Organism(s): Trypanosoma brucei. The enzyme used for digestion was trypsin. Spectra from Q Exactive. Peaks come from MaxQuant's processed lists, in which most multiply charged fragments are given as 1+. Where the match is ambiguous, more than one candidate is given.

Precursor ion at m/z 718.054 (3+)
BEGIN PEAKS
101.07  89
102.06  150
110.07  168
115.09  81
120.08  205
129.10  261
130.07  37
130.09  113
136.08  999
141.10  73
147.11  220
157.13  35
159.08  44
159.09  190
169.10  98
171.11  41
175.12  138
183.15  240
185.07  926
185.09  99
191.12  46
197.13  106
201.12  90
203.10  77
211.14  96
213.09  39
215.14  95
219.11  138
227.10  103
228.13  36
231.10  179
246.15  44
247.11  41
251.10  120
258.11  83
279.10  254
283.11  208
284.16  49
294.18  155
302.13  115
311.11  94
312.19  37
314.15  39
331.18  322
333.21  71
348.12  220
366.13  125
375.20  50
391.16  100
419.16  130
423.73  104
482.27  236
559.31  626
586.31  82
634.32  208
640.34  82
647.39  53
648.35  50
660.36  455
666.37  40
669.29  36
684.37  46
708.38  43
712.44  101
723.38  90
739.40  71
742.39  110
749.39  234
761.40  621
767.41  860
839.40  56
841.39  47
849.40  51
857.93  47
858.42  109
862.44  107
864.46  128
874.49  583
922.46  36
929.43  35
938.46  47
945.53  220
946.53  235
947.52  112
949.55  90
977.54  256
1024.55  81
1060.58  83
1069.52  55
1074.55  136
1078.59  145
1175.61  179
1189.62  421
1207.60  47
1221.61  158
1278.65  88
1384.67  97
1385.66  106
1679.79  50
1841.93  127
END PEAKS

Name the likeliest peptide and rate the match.
RVPEPSTPITEALTTPESVK
Est. probability: 0.99

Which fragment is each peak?
immonium E (102.06); y1-H2O (129.10); y1-NH3 (130.09); y1 (147.11); internal TPI-H2O (294.18); internal TEA (302.13); internal TPI (312.19); y3 (333.21); b7-H2O^2 (375.20); b8-H2O^2 (423.73); b4 (482.27); y5 (559.31); b6-H2O (648.35); y6 (660.36); b6 (666.37); y13-H2O^2 (684.37); b7-H2O (749.39); y7 (761.40); b7 (767.41); b8 (864.46); y8 (874.49); y9 (945.53); y9 M+1 (946.53); a9 (949.55); b9 (977.54); b10-H2O (1060.58); y10 (1074.55); b10 (1078.59); y11 (1175.61); b11-H2O (1189.62)

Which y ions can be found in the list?
y1, y3, y5, y6, y7, y8, y9, y10 and y11.

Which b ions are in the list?
b4, b6, b7, b8, b9 and b10.

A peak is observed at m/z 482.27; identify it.
Peak at m/z 482.27, assigned b4: the first 4 residues (RVPE), charge 1+.